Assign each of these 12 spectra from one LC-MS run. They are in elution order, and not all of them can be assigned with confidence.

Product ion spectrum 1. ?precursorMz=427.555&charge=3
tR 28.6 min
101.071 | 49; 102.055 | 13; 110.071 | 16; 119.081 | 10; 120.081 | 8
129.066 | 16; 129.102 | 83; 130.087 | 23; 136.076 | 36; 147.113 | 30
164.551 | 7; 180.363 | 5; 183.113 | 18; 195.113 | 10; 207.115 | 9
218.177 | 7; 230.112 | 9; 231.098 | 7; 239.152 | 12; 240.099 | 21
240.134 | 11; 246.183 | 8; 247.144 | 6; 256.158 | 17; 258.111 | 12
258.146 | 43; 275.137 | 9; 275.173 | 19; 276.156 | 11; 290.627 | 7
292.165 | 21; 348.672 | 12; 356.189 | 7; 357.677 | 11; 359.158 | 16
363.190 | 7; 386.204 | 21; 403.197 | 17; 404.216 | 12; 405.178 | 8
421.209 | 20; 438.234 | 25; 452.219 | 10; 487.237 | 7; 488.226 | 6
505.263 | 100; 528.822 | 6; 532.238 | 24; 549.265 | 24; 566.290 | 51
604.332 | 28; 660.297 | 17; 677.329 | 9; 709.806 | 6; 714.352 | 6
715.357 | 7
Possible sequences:
1. KYEQQVTQ(deam)QK (prob. 0.75)
2. KYEQQVTQQ(deam)K (prob. 0.20)
The site of the modification is ambiguous.
Precursor neutral mass: 1279.643 Da
What each peak is under the best match: y1 = 147.113, y2 = 275.173, y3 = 404.216, y4 = 505.263, y5 = 604.332, b2 = 292.165, b3 = 421.209, b4 = 549.265, b4²⁺ = 275.137, b5 = 677.329, y1-H2O = 129.102, y1-NH3 = 130.087, y2-NH3 = 258.146, y3-H2O = 386.204, y6-NH3 = 715.357, b3-H2O = 403.197, b4-NH3 = 532.238, b5-NH3 = 660.297, int EQ-CO = 230.112, int TQ(deam) = 231.098, int EQ-H2O = 240.099, int EQ = 258.111, int TQ(deam)Q = 359.158, Imm-Q = 101.071, Imm-E = 102.055, Imm-Y = 136.076

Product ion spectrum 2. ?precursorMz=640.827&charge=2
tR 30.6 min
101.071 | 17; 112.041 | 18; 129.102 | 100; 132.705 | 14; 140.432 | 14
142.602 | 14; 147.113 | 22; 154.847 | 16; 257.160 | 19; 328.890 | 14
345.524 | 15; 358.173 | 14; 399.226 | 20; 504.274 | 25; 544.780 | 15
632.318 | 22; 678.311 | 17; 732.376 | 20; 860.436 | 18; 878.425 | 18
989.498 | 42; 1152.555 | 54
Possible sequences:
1. KYEQQ(deam)VTQQK (prob. 0.55)
2. KYEQ(deam)QVTQQK (prob. 0.45)
The site of the modification is ambiguous.
Precursor neutral mass: 1279.639 Da
What each peak is under the best match: y1 = 147.113, y4 = 504.274, y6 = 732.376, y7 = 860.436, y8 = 989.498, y9 = 1152.555, b5 = 678.311, b7 = 878.425, y1-H2O = 129.102, y2-H2O = 257.160, p-NH3²⁺ = 632.318, int TQQ = 358.173, Imm-Q = 101.071

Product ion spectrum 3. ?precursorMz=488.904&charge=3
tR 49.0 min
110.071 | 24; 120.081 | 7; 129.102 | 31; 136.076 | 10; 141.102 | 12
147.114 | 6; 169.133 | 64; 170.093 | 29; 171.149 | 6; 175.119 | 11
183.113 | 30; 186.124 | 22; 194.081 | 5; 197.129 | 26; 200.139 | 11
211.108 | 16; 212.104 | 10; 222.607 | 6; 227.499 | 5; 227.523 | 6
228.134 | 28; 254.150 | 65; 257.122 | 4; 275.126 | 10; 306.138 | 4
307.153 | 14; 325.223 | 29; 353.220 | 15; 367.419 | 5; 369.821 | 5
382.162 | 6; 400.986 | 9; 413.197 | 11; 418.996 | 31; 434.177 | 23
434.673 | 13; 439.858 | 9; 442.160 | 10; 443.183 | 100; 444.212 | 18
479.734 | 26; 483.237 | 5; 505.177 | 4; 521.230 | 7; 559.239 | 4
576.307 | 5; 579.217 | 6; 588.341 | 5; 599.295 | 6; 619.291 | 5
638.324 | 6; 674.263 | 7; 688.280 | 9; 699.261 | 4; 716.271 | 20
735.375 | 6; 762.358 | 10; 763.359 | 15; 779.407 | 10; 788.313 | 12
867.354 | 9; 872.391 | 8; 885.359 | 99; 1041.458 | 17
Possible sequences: unidentified
Precursor neutral mass: 1463.690 Da

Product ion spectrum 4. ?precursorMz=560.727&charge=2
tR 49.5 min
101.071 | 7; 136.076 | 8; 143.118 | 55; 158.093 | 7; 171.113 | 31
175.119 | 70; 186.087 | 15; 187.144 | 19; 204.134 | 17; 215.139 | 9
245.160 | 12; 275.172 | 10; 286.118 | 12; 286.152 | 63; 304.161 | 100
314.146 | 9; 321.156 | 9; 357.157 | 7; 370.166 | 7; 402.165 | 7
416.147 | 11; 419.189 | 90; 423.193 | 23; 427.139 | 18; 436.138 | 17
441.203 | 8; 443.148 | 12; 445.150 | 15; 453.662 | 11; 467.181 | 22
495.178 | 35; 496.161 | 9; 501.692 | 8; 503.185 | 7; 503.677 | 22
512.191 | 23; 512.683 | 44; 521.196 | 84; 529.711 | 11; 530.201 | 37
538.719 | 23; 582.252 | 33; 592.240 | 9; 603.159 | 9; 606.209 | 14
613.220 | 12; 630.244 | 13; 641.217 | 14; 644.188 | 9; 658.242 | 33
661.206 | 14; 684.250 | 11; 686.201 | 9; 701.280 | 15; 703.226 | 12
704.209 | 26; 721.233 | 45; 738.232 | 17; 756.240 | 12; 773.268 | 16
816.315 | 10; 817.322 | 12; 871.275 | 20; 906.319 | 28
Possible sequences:
1. TLGQDYDER + an aluminium ion in place of three protons (+23.958 Da) (site open) (prob. 0.90)
Precursor neutral mass: 1119.439 Da
What each peak is: y1 = 175.119, y2 = 304.161, y3 = 419.189, y4 = 582.252, y5 = 721.233, y7 = 906.319, y7²⁺ = 453.662, b2 = 215.139, y1-NH3 = 158.093, y2-H2O = 286.152, y3-NH3 = 402.165, y5-H2O = 703.226, y5-NH3 = 704.209, y6-H2O²⁺ = 416.147, y7-NH3²⁺ = 445.150, y8-NH3²⁺ = 501.692, b5-H2O = 521.196, a2 = 187.144, int LG-CO = 143.118, int LG = 171.113, int GQ = 186.087, Imm-Q = 101.071, Imm-Y = 136.076

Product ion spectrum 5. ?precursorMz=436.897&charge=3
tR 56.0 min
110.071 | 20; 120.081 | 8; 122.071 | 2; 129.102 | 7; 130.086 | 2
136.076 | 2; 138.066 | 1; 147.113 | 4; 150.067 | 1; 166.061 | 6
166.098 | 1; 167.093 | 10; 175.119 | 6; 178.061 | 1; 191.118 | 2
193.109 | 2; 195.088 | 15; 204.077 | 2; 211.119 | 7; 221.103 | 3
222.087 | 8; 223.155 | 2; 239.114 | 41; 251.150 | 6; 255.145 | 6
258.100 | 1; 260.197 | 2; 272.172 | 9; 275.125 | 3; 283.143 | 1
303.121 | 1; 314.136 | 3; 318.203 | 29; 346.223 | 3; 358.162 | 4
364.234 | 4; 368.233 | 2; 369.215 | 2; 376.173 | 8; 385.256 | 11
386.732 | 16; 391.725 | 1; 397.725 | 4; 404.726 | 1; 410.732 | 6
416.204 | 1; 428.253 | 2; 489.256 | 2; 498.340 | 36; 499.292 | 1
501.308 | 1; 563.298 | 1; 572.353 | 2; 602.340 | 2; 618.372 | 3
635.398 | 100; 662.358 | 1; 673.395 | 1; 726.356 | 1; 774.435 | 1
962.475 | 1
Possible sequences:
1. AFKEN(deam)SNSGIIK (prob. 0.25)
2. AFKENSN(deam)SGIIK (prob. 0.15)
The site of the modification is ambiguous.
Precursor neutral mass: 1307.669 Da
What each peak is under the best match: y1 = 147.113, y2 = 260.197, y9 = 962.475, y1-H2O = 129.102, y1-NH3 = 130.086, a2 = 191.118, Imm-F = 120.081

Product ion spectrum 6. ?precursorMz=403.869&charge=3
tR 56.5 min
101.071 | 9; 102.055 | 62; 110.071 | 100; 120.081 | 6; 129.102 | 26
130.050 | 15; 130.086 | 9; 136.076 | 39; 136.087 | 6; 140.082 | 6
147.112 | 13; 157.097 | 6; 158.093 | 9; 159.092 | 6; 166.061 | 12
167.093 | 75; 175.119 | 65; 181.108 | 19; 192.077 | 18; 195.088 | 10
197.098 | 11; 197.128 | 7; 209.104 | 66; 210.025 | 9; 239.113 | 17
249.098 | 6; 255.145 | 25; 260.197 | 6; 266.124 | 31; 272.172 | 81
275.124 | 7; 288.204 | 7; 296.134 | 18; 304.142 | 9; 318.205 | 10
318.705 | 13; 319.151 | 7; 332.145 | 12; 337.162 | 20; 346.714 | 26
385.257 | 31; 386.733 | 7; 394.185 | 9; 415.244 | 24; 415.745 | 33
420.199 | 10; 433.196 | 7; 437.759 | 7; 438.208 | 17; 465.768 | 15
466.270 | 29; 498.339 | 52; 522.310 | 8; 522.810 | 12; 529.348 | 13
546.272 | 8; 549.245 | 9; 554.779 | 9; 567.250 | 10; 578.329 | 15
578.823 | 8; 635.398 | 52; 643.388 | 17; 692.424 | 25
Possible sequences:
1. TMNKEW(diox)QLK (prob. 0.25)
2. TM(diox)NKEWQLK (prob. 0.10)
The site of the modification is ambiguous.
Precursor neutral mass: 1208.585 Da
What each peak is under the best match: y1 = 147.112, y2 = 260.197, y8²⁺ = 554.779, y1-H2O = 129.102, y1-NH3 = 130.086, y8-NH3²⁺ = 546.272, Imm-Q = 101.071, Imm-E = 102.055, Imm-W = 159.092

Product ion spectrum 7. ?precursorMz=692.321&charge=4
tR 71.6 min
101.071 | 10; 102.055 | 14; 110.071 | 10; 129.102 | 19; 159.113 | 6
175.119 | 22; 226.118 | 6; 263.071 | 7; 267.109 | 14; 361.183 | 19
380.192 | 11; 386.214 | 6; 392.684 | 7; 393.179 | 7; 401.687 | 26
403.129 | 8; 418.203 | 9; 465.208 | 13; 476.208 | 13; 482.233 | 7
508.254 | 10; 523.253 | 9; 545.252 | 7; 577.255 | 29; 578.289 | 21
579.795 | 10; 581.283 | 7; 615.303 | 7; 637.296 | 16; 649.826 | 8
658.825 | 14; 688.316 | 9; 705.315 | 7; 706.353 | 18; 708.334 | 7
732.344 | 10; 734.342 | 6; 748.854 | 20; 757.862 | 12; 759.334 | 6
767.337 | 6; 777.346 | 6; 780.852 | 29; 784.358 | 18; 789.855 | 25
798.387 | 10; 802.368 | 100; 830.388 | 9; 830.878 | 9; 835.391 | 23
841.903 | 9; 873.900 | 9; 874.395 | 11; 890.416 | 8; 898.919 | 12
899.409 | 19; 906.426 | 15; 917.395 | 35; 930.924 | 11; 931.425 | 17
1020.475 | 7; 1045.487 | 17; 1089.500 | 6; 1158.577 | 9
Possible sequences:
1. TPHEIQEANSVD(-h2o)M(ox)SALKDPQTDADR (prob. 0.50)
2. TPHEIQEANS(-h2o)VDM(ox)SALKDPQTDADR (prob. 0.40)
The site of the modification is ambiguous.
Precursor neutral mass: 2765.255 Da
What each peak is under the best match: y1 = 175.119, y3 = 361.183, y4 = 476.208, y5 = 577.255, y6 = 705.315, y7 = 802.368, y7²⁺ = 401.687, y8 = 917.395, y9 = 1045.487, y9²⁺ = 523.253, y10 = 1158.577, y10²⁺ = 579.795, y11²⁺ = 615.303, y12²⁺ = 658.825, y13²⁺ = 732.344, y14²⁺ = 780.852, y15²⁺ = 830.388, y16²⁺ = 873.900, y17²⁺ = 930.924, b4 = 465.208, b5 = 578.289, b6 = 706.353, b7 = 835.391, b7²⁺ = 418.203, b8 = 906.426, b9 = 1020.475, y7-H2O = 784.358, y7-H2O²⁺ = 392.684, y7-NH3²⁺ = 393.179, y12-H2O²⁺ = 649.826, y14-CH4SO²⁺ = 748.854, y15-CH4SO²⁺ = 798.387, y16-CH4SO²⁺ = 841.903, y17-CH4SO²⁺ = 898.919, b10-H2O = 1089.500, b10-H2O²⁺ = 545.252, int PQ = 226.118, int HE = 267.109, int HEI = 380.192, int D(-h2o)M(ox)SA = 403.129, int HEIQ = 508.254, int PHEIQE = 734.342, Imm-Q = 101.071, Imm-E = 102.055, Imm-H = 110.071, y16²⁺+i = 874.395, y17²⁺+i = 931.425

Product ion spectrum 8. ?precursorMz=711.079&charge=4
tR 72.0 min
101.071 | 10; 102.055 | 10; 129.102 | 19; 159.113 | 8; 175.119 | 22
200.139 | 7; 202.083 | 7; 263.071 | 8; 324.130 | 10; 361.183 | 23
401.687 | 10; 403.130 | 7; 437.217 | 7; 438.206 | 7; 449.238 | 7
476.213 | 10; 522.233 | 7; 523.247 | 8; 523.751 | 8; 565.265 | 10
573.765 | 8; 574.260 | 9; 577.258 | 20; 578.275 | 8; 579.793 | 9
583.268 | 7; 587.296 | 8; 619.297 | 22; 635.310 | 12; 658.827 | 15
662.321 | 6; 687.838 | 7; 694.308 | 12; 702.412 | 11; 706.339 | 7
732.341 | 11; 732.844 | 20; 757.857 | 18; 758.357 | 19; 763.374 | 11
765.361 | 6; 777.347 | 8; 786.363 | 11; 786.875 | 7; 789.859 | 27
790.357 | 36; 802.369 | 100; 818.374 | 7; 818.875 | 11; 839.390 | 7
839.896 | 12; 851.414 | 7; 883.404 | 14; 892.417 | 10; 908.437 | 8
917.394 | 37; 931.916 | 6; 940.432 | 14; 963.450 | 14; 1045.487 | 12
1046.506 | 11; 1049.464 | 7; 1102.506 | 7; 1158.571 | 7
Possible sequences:
1. TPH(cam)EIQEANSVDM(ox)SALKDPQTDADR (prob. 0.50)
2. (cam)-TPHEIQEANSVDM(ox)SALKDPQTDADR (prob. 0.10)
3. TPHE(cam)IQEANSVDM(ox)SALKDPQTDADR (prob. 0.10)
The site of the modification is ambiguous.
Precursor neutral mass: 2840.287 Da
What each peak is under the best match: y1 = 175.119, y3 = 361.183, y4 = 476.213, y5 = 577.258, y7 = 802.369, y7²⁺ = 401.687, y8 = 917.394, y9 = 1045.487, y9²⁺ = 523.247, y10 = 1158.571, y10²⁺ = 579.793, y12²⁺ = 658.827, y13²⁺ = 732.341, y14²⁺ = 789.859, y15²⁺ = 839.390, b4 = 522.233, b5 = 635.310, b6 = 763.374, b7 = 892.417, b8 = 963.450, y14-CH4SO²⁺ = 757.857, b7-NH3²⁺ = 438.206, b10-H2O²⁺ = 573.765, b10-NH3²⁺ = 574.260, int NS = 202.083, int DM(ox) = 263.071, int H(cam)E = 324.130, int H(cam)EI = 437.217, int PH(cam)EIQ = 662.321, Imm-Q = 101.071, Imm-E = 102.055, y9²⁺+i = 523.751, y14-CH4SO²⁺+i = 758.357, y14²⁺+i = 790.357, y15²⁺+i = 839.896

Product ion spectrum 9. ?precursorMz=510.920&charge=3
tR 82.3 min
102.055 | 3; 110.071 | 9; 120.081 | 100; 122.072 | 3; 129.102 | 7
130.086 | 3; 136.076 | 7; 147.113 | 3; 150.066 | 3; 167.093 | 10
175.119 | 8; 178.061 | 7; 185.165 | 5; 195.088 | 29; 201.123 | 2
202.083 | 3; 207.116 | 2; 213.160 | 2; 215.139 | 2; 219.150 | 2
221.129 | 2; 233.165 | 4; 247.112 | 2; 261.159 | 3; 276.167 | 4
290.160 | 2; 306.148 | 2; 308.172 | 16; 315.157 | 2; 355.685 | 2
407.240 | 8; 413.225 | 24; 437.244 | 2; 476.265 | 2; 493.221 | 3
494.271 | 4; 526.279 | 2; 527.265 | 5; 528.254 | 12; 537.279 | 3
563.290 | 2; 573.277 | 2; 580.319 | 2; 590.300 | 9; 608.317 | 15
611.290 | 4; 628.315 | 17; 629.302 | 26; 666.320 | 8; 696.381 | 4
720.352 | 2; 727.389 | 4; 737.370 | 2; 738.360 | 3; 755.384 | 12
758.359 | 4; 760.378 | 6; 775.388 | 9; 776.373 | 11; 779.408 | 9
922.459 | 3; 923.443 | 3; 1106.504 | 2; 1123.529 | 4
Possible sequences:
1. GHLVSNFFTN(deam)HTR (prob. 0.95)
Explained intensity: 72%
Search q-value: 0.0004
Precursor neutral mass: 1529.738 Da
Order taken from the database: none
What each peak is: y1 = 175.119, y2 = 276.167, y3 = 413.225, y3²⁺ = 207.116, y4 = 528.254, y5 = 629.302, y5²⁺ = 315.157, y6 = 776.373, y7 = 923.443, y12²⁺ = 737.370, b2 = 195.088, b3 = 308.172, b4 = 407.240, b5 = 494.271, b6 = 608.317, b7 = 755.384, y5-H2O = 611.290, y5-H2O²⁺ = 306.148, y6-H2O = 758.359, y9-H2O = 1106.504, b3-H2O = 290.160, b5-H2O = 476.265, b6-H2O = 590.300, b7-NH3 = 738.360, a2 = 167.093, a6 = 580.319, a7 = 727.389, int LV-CO = 185.165, int SN = 202.083, int LV = 213.160, Imm-H = 110.071, Imm-F = 120.081

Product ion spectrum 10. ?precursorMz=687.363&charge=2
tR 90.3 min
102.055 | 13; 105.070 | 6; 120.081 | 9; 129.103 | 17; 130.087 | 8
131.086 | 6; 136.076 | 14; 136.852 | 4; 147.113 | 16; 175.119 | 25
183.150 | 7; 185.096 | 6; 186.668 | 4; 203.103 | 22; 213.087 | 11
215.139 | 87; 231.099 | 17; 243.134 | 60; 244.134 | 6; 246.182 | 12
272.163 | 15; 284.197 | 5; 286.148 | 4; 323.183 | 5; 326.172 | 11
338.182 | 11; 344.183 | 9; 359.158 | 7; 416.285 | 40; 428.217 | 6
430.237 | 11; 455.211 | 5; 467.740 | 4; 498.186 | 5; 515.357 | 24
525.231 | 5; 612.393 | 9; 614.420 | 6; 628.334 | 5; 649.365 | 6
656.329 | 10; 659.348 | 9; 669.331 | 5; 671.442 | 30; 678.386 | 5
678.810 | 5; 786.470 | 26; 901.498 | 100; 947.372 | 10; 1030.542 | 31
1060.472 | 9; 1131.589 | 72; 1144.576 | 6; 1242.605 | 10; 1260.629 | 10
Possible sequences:
1. LETEN(deam)DGVVGLVK (prob. 0.99)
Explained intensity: 72%
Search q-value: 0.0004
Precursor neutral mass: 1372.711 Da
Order taken from the database: G10-L11
What each peak is: y1 = 147.113, y2 = 246.182, y4 = 416.285, y5 = 515.357, y6 = 614.420, y7 = 671.442, y8 = 786.470, y9 = 901.498, y10 = 1030.542, y11 = 1131.589, y12 = 1260.629, b2 = 243.134, b3 = 344.183, y1-H2O = 129.103, y1-NH3 = 130.087, y12-H2O = 1242.605, b3-H2O = 326.172, b4-H2O = 455.211, a2 = 215.139, int ET-CO = 203.103, int ET-H2O = 213.087, int ET = 231.099, Imm-E = 102.055

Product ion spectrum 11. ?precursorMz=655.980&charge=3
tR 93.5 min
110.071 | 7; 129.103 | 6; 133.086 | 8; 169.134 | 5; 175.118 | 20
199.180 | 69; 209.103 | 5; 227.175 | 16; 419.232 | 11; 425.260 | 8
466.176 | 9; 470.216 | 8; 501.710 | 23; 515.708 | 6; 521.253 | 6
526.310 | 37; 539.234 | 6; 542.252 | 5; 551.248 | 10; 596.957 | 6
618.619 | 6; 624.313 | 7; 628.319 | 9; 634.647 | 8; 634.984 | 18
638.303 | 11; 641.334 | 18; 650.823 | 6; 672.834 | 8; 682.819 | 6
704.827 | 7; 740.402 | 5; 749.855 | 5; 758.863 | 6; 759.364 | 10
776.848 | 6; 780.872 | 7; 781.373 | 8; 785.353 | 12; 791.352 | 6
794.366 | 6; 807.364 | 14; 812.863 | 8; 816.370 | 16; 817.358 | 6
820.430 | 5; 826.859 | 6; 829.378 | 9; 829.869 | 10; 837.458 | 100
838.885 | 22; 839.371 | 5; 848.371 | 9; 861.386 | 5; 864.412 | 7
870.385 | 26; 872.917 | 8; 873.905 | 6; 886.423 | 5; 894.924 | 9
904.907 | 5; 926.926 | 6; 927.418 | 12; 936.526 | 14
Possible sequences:
1. LLDTDTSM(ox)VVPVDTHIR, carrying a calcium ion in place of two protons (+37.947 Da) at an undetermined site (prob. 0.90)
Precursor neutral mass: 1964.918 Da
What each peak is: y1 = 175.118, y3 = 425.260, y4 = 526.310, y5 = 641.334, y6 = 740.402, y7 = 837.458, y7²⁺ = 419.232, y8 = 936.526, y14²⁺ = 812.863, y14³⁺ = 542.252, y15²⁺ = 870.385, y16²⁺ = 926.926, b2 = 227.175, y5-NH3 = 624.313, y7-NH3 = 820.430, y14-CH4SO²⁺ = 780.872, y15-H2O²⁺ = 861.386, y16-CH4SO²⁺ = 894.924, a2 = 199.180, p-CH4SO³⁺ = 634.647, Imm-H = 110.071, p-CH4SO³⁺+i = 634.984, y14-CH4SO²⁺+i = 781.373

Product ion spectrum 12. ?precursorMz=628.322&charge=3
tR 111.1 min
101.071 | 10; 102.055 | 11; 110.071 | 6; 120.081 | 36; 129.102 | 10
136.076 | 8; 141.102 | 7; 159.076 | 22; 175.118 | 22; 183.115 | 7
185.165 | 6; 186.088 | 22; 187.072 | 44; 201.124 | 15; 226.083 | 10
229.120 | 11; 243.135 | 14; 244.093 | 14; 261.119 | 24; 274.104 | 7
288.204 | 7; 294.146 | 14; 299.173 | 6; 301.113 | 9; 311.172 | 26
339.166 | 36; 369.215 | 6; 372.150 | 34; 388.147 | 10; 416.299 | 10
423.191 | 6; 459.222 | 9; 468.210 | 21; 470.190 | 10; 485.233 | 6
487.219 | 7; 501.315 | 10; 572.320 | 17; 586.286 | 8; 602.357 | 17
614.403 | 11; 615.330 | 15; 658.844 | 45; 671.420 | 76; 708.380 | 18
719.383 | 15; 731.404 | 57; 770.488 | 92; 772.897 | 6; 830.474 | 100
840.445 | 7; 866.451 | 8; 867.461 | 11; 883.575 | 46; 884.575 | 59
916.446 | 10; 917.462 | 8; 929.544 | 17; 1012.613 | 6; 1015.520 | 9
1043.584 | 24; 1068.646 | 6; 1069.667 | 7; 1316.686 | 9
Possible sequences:
1. (pyro)-ENLEVSGENVVEADLKR (prob. 0.60)
Precursor neutral mass: 1881.944 Da
What each peak is: y1 = 175.118, y3 = 416.299, y5 = 602.357, y6 = 731.404, y7 = 830.474, y8 = 929.544, y9 = 1043.584, y11²⁺ = 615.330, y12 = 1316.686, y12²⁺ = 658.844, y13²⁺ = 708.380, y14²⁺ = 772.897, b2 = 226.083, b3 = 339.166, b4 = 468.210, a3 = 311.172, int SGE = 274.104, int GEN = 301.113, int SGEN = 388.147, Imm-E = 102.055

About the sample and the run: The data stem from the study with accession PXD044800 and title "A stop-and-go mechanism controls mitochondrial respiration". Sample source (organism): Saccharomyces cerevisiae. Sample conditions: material: mitochondria. Cleaved with trypsin. Data acquired on Orbitrap Exploris 480.